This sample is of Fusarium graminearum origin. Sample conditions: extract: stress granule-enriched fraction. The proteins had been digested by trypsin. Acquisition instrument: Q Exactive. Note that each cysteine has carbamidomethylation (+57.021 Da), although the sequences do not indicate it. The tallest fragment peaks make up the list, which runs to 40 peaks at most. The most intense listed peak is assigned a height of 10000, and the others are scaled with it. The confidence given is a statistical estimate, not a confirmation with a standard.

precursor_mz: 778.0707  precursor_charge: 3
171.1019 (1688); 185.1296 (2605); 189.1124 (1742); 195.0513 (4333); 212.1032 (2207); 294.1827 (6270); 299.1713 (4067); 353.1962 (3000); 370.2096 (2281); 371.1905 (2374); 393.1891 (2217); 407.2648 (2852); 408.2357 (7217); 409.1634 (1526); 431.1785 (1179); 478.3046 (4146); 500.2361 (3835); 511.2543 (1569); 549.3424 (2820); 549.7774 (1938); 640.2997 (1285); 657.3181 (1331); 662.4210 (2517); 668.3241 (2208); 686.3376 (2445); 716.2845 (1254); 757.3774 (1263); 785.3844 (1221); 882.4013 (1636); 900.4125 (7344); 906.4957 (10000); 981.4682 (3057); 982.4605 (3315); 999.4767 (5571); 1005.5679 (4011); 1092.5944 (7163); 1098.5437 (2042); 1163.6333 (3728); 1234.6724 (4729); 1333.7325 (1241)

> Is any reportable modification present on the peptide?
No.

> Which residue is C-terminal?
Lysine, i.e. K.

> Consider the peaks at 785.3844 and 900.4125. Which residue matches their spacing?
The spacing comes out at 115.0281. That corresponds to aspartate (D), residue mass 115.0269.

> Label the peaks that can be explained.
294.1827 [y(2) +FK] | 407.2648 [y(3) +I] | 478.3046 [y(4) +A] | 549.3424 [y(5) +A] | 662.4210 [y(6) +L] | 906.4957 [y(8) +ED] | 1005.5679 [y(9) +V] | 1092.5944 [y(10) +S] | 1163.6333 [y(11) +A] | 1234.6724 [y(12) +A] | 1333.7325 [y(13) +V] | 185.1296 [b(2) +AL] | 299.1713 [b(3) +N] | 370.2096 [b(4) +A] | 657.3181 [b(7) +GTE] | 785.3844 [b(9) +GA] | 900.4125 [b(10) +D] | 999.4767 [b(11) +V] | 1098.5437 [b(12) +V] | 511.2543 [b(6)-NH3] | 640.2997 [b(7)-NH3] | 882.4013 [b(10)-H2O] | 981.4682 [b(11)-H2O] | 982.4605 [b(11)-NH3] | 371.1905 [int. DLAA] | 431.1785 [int. SVED]

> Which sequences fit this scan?
ALNAGTEGADVVAASVEDLAAIFK
Assignment confidence: 99%
Close rivals: none

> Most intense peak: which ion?
At m/z 906.4957 the ion is y(8), which denotes the last 8 residues (EDLAAIFK), charge 1+.

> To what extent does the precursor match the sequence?
Computed m/z 778.0725, giving -2.4 ppm error.